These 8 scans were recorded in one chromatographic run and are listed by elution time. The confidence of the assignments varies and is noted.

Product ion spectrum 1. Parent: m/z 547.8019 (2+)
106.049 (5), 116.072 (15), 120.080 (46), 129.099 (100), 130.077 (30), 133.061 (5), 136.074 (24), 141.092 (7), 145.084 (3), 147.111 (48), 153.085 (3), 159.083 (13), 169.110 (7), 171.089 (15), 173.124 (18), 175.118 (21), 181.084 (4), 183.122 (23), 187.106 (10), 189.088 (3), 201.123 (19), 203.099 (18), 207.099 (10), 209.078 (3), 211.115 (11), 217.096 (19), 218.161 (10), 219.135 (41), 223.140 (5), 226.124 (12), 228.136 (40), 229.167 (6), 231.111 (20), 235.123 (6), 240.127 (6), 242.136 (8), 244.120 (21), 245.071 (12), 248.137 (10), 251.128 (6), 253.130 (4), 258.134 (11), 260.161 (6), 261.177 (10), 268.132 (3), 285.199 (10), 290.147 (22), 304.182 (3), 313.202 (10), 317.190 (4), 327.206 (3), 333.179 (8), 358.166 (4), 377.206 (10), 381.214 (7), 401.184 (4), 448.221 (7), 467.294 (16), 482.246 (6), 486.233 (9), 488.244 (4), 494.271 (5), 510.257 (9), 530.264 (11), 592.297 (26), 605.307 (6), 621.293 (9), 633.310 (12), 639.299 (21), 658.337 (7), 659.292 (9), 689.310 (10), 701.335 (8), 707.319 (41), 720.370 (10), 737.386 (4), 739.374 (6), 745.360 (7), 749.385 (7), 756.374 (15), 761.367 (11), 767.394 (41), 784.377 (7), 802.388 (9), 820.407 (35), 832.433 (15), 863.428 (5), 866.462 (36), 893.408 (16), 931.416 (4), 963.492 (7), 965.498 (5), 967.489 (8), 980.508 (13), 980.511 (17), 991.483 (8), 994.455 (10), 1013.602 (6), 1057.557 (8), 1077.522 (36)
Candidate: LNVKEEFSK via the M+1 peak
Estimated probability: 99%
Fragment assignments: 147.111 y1, 381.214 y3, 510.257 y4, 639.299 y5, 767.394 y6, 866.462 y7, 980.508 y8, 228.136 b2, 327.206 b3, 621.293 y5-H2O, 749.385 y6-H2O, 482.246 y8-NH3 2+, 120.080 Imm-F

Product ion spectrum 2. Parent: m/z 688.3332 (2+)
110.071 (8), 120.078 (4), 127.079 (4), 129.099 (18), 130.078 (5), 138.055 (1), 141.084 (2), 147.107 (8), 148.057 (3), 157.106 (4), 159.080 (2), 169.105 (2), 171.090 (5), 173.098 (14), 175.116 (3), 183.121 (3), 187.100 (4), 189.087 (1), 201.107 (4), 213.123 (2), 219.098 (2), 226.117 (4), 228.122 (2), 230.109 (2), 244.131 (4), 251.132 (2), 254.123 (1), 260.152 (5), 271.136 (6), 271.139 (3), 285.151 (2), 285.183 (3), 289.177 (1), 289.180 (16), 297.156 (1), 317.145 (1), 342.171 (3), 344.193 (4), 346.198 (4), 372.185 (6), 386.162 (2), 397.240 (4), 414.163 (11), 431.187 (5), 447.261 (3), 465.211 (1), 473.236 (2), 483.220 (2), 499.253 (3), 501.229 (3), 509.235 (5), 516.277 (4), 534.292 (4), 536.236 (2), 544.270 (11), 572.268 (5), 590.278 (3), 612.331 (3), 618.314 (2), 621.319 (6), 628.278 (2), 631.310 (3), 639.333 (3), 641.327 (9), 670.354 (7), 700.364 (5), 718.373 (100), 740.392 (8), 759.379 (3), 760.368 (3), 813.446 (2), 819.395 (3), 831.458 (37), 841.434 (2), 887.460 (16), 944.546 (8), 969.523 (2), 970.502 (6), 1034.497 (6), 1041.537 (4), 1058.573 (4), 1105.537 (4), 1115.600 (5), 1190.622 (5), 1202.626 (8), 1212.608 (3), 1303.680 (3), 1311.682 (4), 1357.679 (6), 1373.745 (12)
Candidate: VGNAM[Oxidation]FVDEHLK
Estimated probability: 55%
Other contenders: another sequence or form (prob. 45%)
Fragment assignments: 641.327 y5, 740.392 y6, 887.460 y7, 1034.497 y8, 1105.537 y9, 271.139 b3, 342.171 b4, 970.502 y8-CH4SO, 509.235 y8-NH3 2+, 1041.537 y9-CH4SO, 544.270 y9-H2O 2+, 110.071 Imm-H, 120.078 Imm-F

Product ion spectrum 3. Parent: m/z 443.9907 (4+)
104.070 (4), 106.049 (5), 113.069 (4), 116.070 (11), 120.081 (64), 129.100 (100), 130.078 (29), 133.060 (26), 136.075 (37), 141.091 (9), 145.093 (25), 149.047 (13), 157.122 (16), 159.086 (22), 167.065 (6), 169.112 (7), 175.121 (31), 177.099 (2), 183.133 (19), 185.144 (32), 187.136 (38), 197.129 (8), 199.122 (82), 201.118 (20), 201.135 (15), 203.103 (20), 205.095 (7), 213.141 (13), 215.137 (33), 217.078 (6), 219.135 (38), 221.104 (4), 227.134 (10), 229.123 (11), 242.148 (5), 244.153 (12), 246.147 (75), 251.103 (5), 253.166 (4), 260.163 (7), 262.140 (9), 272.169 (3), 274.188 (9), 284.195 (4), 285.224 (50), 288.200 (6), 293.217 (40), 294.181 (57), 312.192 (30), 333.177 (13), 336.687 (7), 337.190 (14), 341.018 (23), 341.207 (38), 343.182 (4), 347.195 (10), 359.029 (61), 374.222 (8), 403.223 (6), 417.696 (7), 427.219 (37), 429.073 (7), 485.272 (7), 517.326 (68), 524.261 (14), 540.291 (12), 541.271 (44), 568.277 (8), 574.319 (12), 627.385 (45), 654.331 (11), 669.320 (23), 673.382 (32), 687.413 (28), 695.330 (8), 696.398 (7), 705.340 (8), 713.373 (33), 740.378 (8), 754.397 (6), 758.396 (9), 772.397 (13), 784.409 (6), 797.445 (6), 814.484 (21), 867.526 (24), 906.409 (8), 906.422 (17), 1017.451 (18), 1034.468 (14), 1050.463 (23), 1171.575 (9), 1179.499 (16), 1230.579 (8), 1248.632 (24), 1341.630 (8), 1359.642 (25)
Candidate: AVLLQTLQDHNHEVR
Estimated probability: 90%
Fragment assignments: 175.121 y1, 274.188 y2, 403.223 y3, 540.291 y4, 654.331 y5, 906.422 y7, 1034.468 y8, 1248.632 y10, 284.195 b3, 867.526 b8, 262.140 y4-NH3 2+, 1017.451 y8-NH3, 1230.579 y10-H2O, 1359.642 y11-NH3

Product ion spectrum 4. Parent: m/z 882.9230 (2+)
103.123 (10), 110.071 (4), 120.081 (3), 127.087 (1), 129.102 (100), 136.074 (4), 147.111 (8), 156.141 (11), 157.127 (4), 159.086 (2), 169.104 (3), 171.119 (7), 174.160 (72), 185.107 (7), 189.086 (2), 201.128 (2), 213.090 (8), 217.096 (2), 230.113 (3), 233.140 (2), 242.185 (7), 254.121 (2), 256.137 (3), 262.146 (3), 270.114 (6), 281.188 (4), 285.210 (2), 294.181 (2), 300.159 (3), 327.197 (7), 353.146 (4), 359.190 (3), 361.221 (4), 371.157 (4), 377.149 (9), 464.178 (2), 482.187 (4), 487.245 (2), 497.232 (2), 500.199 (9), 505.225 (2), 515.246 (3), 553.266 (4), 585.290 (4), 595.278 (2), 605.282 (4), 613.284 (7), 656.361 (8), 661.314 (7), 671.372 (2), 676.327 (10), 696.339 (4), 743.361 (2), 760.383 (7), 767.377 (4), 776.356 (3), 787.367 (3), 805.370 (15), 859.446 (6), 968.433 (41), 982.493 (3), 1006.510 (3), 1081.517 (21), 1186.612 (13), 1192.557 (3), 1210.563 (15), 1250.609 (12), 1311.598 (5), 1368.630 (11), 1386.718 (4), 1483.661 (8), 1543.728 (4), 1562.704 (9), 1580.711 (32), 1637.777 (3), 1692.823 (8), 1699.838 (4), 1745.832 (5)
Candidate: not identified

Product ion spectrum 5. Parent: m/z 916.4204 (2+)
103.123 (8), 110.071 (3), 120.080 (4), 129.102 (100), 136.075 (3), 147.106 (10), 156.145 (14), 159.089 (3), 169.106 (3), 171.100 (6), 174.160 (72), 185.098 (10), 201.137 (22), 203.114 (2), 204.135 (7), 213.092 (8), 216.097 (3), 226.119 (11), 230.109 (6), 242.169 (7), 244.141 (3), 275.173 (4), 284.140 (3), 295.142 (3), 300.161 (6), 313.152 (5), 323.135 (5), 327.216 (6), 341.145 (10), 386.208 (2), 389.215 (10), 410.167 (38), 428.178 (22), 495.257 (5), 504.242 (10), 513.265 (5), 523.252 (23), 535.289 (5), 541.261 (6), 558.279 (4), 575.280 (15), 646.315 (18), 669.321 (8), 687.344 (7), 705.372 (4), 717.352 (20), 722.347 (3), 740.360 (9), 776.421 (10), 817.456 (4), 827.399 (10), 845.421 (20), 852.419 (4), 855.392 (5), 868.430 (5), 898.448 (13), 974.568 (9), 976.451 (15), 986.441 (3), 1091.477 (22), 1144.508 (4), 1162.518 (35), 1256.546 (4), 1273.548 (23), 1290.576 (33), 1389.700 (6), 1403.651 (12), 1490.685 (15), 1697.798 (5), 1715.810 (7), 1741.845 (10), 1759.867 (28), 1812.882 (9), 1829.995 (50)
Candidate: DPQSIQADMQAAADNAGK via the M+1 peak
Estimated probability: 99%
Fragment assignments: 204.135 y2, 275.173 y3, 389.215 y4, 504.242 y5, 575.280 y6, 646.315 y7, 717.352 y8, 845.421 y9, 976.451 y10, 1091.477 y11, 1162.518 y12, 1290.576 y13, 1403.651 y14, 1490.685 y15, 1715.810 y17, 341.145 b3, 428.178 b4, 541.261 b5, 669.321 b6, 740.360 b7, 855.392 b8, 986.441 b9, 1256.546 b12, 129.102 y1-H2O, 827.399 y9-H2O, 1144.508 y12-H2O, 1273.548 y13-NH3, 1697.798 y17-H2O, 323.135 b3-H2O, 410.167 b4-H2O, 523.252 b5-H2O, 722.347 b7-H2O, 313.152 a3, 513.265 a5, 216.097 int. QS, 226.119 int. PQ

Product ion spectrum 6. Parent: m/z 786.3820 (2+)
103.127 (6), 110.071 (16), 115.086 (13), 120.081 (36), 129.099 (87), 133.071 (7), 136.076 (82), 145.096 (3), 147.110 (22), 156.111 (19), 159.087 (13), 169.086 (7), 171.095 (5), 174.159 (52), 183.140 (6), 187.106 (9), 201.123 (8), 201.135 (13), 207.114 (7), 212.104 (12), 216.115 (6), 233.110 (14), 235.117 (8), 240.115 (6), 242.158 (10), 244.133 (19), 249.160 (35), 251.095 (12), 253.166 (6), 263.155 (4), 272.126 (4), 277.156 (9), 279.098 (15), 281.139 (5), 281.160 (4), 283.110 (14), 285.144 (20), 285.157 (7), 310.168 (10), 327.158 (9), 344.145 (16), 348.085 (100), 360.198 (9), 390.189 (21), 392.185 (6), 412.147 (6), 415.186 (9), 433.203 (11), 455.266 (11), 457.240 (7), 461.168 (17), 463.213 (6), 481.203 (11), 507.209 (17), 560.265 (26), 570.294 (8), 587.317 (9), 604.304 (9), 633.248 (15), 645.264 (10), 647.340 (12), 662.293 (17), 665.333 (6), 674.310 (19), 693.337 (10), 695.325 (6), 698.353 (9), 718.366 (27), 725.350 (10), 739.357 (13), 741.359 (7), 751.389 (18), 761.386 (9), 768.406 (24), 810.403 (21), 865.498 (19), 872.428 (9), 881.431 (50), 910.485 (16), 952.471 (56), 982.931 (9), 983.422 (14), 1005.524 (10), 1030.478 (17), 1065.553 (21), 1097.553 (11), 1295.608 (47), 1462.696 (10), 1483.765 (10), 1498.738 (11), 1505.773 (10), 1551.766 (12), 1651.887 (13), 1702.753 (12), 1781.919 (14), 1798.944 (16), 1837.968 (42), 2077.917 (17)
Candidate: YIDDLAYMNIGAGR
Estimated probability: 99%
Fragment assignments: 360.198 y4, 718.366 y7, 881.431 y8, 952.471 y9, 1065.553 y10, 1295.608 y12, 277.156 b2, 392.185 b3, 507.209 b4, 570.294 y6-NH3, 249.160 a2, 285.157 int. NIG, 344.145 int. IDD, 415.186 int. DDLA, 136.076 Imm-Y

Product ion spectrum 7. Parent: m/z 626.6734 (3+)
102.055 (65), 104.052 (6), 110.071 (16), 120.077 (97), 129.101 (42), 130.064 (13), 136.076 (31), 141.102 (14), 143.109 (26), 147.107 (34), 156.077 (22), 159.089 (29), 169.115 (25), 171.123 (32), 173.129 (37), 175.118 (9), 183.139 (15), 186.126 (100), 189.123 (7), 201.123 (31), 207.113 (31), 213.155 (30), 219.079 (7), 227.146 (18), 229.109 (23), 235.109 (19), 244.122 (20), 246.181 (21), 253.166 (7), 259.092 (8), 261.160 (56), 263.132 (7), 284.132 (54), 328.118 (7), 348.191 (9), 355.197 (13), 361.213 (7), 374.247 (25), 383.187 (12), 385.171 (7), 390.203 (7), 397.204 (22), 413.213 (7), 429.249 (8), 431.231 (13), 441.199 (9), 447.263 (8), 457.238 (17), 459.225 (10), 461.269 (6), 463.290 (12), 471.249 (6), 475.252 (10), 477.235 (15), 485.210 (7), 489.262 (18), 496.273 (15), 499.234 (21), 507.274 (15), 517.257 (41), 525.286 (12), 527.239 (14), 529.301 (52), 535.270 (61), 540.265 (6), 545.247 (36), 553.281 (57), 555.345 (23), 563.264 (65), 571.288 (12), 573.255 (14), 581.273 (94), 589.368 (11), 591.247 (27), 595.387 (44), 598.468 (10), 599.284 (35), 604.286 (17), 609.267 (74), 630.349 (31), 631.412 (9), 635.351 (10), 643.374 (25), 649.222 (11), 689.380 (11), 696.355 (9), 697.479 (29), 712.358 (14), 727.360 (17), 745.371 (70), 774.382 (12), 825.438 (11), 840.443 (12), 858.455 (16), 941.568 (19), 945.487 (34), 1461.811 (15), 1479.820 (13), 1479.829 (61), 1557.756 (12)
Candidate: LVSFIELESIDTPADVK via the M+2 peak
Estimated probability: 90%
Fragment assignments: 246.181 y2, 361.213 y3, 529.301 y5, 630.349 y6, 745.371 y7, 858.455 y8, 945.487 y9, 447.263 b4, 689.380 b6, 129.101 y1-H2O, 727.360 y7-H2O, 840.443 y8-H2O, 429.249 b4-H2O, 102.055 Imm-E

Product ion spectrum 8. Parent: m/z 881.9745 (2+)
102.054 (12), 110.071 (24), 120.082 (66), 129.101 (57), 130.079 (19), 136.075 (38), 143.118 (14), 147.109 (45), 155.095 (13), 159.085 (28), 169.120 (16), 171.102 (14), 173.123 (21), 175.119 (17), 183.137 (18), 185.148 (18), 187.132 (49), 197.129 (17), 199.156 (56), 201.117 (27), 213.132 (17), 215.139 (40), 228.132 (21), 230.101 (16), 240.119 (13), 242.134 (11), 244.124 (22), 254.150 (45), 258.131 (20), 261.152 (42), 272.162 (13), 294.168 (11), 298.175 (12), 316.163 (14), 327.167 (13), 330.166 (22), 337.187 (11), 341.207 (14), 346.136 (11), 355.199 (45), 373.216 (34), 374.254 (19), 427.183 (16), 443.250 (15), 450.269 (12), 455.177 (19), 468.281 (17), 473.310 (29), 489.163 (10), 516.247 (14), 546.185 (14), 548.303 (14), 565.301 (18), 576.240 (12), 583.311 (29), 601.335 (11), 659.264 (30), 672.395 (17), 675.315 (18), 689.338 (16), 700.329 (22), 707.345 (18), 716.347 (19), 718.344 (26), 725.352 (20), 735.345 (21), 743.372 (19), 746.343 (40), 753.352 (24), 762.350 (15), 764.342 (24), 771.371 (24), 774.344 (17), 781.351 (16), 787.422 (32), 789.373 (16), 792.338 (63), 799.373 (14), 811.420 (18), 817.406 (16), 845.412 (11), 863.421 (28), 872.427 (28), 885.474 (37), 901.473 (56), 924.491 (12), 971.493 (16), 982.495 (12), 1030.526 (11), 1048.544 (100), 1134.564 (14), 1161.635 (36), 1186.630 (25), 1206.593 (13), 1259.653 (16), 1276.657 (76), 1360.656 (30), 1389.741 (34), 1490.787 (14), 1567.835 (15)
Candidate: GTLTLDIFNDAQVLNK via the M+1 peak
Estimated probability: 99%
Fragment assignments: 261.152 y2, 473.310 y4, 672.395 y6, 787.422 y7, 901.473 y8, 1048.544 y9, 1161.635 y10, 1276.657 y11, 1389.741 y12, 1490.787 y13, 272.162 b3, 129.101 y1-H2O, 1030.526 y9-H2O, 254.150 b3-H2O, 355.199 b4-H2O, 468.281 b5-H2O, 583.311 b6-H2O, 330.166 int. TLD, 443.250 int. LTLD, 120.082 Imm-F

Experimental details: The protease here was trypsin.